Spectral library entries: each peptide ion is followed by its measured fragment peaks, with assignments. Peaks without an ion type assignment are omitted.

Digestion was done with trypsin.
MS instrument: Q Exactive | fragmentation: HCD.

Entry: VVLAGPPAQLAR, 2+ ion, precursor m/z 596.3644
171.149: 36 [a2]
175.119: 21 [y1]
199.144: 46 [b2]
226.119: 9 [int. AGP]
242.151: 6 [int. LAG]
312.227: 21 [b3]
341.218: 10 [int. VLAG]
376.723: 34 [y7^2]
405.235: 10 [y8^2]
655.394: 32 [y6]
752.444: 72 [y7]
809.467: 100 [y8]
880.501: 74 [y9]
993.580: 55 [y10]
Assignment confidence: confident

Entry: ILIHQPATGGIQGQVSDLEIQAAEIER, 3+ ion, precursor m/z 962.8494
175.119: 17 [y1]
186.087: 21 [int. QG]
228.134: 16 [int. QV]
242.150: 12 [int. IQ]
243.134: 9 [int. LE]
266.125: 11 [int. HQ]
304.162: 16 [y2]
314.146: 12 [int. QGQ]
329.182: 8 [int. TGGI]
417.246: 25 [y3]
477.319: 10 [b4]
494.784: 9 [b10^2]
546.289: 24 [y4]
605.378: 44 [b5]
617.327: 35 [y5]
688.365: 62 [y6]
699.381: 11 [b14-17^2]
707.896: 19 [b14^2]
773.465: 14 [b7]
799.399: 17 [y7-17]
816.424: 71 [y7]
849.452: 8 [b17-18^2]
874.515: 15 [b8]
929.506: 67 [y8]
979.521: 8 [b19^2]
988.562: 40 [b10]
1058.550: 73 [y9]
1101.644: 44 [b11]
1171.629: 37 [y10]
1229.707: 31 [b12]
1286.668: 30 [y11]
1373.691: 100 [y12]
1414.787: 12 [b14]
1472.770: 30 [y13]
Assignment confidence: confident